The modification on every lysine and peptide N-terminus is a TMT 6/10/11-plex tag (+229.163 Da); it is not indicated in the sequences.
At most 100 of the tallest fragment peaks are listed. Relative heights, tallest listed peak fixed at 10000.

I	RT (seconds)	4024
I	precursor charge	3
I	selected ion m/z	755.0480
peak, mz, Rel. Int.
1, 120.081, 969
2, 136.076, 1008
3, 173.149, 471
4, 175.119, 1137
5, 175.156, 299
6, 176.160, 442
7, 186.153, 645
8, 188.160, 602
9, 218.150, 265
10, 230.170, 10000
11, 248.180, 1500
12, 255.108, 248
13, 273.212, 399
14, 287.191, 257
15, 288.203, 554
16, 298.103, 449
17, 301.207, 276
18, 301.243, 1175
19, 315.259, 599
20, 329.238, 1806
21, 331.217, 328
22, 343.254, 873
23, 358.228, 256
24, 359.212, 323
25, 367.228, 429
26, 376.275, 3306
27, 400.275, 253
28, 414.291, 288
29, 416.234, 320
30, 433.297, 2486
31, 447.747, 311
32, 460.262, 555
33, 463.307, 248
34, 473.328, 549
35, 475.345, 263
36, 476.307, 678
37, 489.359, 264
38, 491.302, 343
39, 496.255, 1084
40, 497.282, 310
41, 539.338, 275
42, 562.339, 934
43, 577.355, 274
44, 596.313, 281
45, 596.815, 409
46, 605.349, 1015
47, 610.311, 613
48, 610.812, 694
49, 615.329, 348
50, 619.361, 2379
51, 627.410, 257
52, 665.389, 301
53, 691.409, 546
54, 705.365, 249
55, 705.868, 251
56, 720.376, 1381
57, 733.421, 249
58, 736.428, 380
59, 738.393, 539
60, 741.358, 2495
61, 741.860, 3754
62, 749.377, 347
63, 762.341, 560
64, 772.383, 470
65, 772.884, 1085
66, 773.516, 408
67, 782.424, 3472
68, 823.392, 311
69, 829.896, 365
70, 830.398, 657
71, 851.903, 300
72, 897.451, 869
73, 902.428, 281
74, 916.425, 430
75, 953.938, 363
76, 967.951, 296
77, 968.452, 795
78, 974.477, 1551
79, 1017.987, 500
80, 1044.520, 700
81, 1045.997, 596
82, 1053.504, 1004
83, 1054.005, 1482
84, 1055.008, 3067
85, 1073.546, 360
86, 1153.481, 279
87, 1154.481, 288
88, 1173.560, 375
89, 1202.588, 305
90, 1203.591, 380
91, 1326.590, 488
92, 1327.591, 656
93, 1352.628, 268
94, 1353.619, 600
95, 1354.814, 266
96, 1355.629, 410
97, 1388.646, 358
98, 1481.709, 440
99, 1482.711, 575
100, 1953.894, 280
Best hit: VFEDRDVEFDYGEGK
Est. probability: 0.99
Modified residues: only the fixed ones
Molecular formula: C96[13C]8H153N21[15N]2O33
Calculated monoisotopic mass: 2262.1210 Da
Mass error: +0.5 ppm
Intensity explained: 59%
Protein match: FK506-binding protein 59 (Fkbp59, Q9VL78)
Location: 164-178
Species: Drosophila melanogaster
Neutral mass: 2262.122 Da
Order not fixed by the main ion series: R5-D6
Peak identities:
120.081,immonium F
136.076,immonium Y
230.170,tag ion
301.243,a1+
329.238,b1+
376.275,y1+
433.297,y2+
476.307,b2+
496.255,b6++
562.339,y3+
577.355,a3+
605.349,b3+
610.311,b8++
610.812,b8++ 13C
619.361,y4+
720.376,b4+
741.358,b10++
741.860,b10++ 13C
749.377,p-NH3+++
772.383,y11++
782.424,y5+
829.896,y12++
830.398,y12++ 13C
897.451,y6+
967.951,y14++
974.477,b6-NH3+
1044.520,y7+
1073.546,b7-NH3+
1173.560,y8+
1202.588,b8-NH3+
1203.591,b8-NH3+ 13C
1481.709,b10+
1482.711,b10+ 13C

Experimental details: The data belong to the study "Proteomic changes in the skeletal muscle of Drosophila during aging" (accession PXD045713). Taxonomy: Drosophila melanogaster. Conditions of this sample: run type: fraction series; strain: w1118; material: thorax (skeletal muscle), male; mixed conditions: age 1 week and 8 weeks; fraction: 6. Protein digestion was performed with trypsin. MS2 spectra: HCD, acquired on Orbitrap Fusion.